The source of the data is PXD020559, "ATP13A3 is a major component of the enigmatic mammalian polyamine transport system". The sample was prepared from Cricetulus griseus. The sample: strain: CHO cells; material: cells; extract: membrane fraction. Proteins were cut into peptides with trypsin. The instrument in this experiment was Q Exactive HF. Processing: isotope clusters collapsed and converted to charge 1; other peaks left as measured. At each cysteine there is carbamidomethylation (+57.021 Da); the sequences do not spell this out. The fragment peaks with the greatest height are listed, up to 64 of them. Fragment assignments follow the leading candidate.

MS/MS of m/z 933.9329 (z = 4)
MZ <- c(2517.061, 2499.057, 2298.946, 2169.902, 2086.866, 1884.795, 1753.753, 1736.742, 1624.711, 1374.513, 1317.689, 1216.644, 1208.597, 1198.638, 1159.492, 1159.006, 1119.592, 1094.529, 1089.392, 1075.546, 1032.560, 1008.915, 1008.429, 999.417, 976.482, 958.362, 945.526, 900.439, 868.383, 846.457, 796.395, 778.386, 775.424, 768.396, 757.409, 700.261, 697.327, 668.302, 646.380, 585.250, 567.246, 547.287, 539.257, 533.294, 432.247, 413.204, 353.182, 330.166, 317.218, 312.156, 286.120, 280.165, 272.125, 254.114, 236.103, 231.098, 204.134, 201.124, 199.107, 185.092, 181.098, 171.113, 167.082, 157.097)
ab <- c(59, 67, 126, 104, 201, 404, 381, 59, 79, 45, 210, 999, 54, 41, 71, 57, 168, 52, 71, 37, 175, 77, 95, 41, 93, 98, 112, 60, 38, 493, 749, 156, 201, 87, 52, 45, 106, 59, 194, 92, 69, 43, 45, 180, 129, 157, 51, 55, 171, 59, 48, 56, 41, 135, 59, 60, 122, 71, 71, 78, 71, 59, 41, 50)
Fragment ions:
y2 +GK: 204.134
y3 +L: 317.218
y4 +D: 432.247
y5 +T: 533.294
y6 +L: 646.380
y7 +E: 775.424
y8 +A: 846.457
y9 +V: 945.526
y10 +S: 1032.560
y11 +S: 1119.592
y12 +P: 1216.644
y13 +T: 1317.689
b5: 539.257
b7 +SA: 697.327
b8 +V: 796.395
b11^2 +PTV: 547.287
b12 +D: 1208.597
b16: 1624.711
b17 +E: 1753.753
b17^3: 585.250
b18 +M: 1884.795
b19^2 +M: 1008.429
b20 +A: 2086.866
b24: 2517.061
y7-H2O: 757.409
y12-H2O: 1198.638
b8-H2O: 778.386
b10-H2O: 976.482
b11-H2O: 1075.546
b17-NH3: 1736.742
b17-H2O^2: 868.383
b19-H2O^2: 999.417
b21-H2O: 2169.902
b22-H2O: 2298.946
b24-H2O: 2499.057
a8: 768.396
internal-PS-CO: 157.097
internal-PS-H2O: 167.082
internal-AV: 171.113
internal-PT-H2O: 181.098
internal-PS: 185.092
internal-PT: 199.107
internal-TV: 201.124
internal-TE: 231.098
internal-VDG: 272.125
internal-TEV-H2O: 312.156
internal-TEV: 330.166
internal-PTVD: 413.204
Shortlist:
1. KTGDHSAVPTVDGDDEEMMATEVTPSSVAELTDLGK (confidence 0.99)
Chemical formula: C154H250N40O63S2
Matched intensity: 87%
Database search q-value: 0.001
Order taken from the database: K1-H5, S6-A7, P9-V11, G13-E16, T21-V23, G35-K36